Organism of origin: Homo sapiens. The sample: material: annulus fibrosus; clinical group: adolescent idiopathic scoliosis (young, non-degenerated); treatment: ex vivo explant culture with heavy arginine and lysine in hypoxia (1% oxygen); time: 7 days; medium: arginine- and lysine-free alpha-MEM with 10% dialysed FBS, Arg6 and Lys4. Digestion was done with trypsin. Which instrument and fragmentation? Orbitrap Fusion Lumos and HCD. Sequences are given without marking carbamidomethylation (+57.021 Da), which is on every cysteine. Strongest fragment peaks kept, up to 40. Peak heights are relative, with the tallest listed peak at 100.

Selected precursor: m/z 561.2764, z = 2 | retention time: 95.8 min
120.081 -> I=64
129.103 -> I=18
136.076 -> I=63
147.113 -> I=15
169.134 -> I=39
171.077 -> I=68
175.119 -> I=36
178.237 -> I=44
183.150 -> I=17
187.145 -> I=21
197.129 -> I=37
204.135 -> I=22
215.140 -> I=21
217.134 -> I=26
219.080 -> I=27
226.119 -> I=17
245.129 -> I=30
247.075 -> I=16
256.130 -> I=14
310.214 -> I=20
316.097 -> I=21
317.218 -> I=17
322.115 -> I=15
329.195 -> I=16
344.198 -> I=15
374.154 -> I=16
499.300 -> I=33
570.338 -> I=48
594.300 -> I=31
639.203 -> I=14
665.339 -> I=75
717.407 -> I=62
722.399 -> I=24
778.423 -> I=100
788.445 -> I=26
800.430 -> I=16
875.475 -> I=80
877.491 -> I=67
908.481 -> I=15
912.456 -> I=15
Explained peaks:
120.081  immonium F
175.119  y1
219.080  a2
247.075  b2
316.097  b3-H2O
329.195  y3
499.300  y5
570.338  y6
717.407  y7
788.445  y8
875.475  y9
First choice: DMSAFAGLGPR - high, 99%
Bonds covered: 7 of 10; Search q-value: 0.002; From protein: Collagen alpha-1(II) chain (COL2A1, P02458); Residues: 1219-1229; Organism: Homo sapiens